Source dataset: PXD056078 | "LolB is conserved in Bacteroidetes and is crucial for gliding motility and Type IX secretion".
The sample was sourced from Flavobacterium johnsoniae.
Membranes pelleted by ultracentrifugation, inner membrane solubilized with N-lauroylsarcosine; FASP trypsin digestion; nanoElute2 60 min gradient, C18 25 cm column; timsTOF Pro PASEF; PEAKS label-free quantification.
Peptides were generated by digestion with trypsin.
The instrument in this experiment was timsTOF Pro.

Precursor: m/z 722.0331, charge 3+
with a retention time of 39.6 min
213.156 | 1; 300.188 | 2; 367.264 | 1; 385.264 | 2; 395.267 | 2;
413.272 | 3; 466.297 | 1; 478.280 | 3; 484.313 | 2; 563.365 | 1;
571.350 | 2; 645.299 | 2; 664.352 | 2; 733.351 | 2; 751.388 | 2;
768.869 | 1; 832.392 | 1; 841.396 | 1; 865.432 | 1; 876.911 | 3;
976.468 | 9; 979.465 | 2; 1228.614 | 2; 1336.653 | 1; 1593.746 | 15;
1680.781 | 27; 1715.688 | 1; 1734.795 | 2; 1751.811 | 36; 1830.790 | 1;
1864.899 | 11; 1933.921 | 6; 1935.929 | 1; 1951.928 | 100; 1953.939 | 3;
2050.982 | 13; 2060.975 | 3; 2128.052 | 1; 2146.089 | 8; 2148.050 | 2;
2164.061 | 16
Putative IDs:
#1 LVSLASGAERDEANSWFVGR	0.99
Molecular formula: C94H146N28O31 | Mass error: +3.0 ppm | Share of listed intensity explained: 83% | Bond coverage: 14 of 19 | Measured neutral mass: 2163.077 Da | Order not shown by the fragments: R10-E12, F17-R20
Peak labels:
* 1951.928 = y18+
* 1751.811 = y16+
* 1680.781 = y15+
* 1593.746 = y14+
* 2050.982 = y19+
* 1864.899 = y17+
* 976.468 = y18++
* 1933.921 = y18-H2O+
* 478.280 = y4+
* 413.272 = b4+
* 484.313 = b5+
* 664.352 = y5+
* 395.267 = b4-H2O+
* 1228.614 = b12+
* 1734.795 = y16-NH3+
* 300.188 = b3+
* 571.350 = b6+
* 733.351 = y12++
* 751.388 = y6+
* 865.432 = y7+
* 1336.653 = y11+
* 466.297 = b5-H2O+
* 768.869 = y13++
* 832.392 = y15-NH3++
* 213.156 = b2+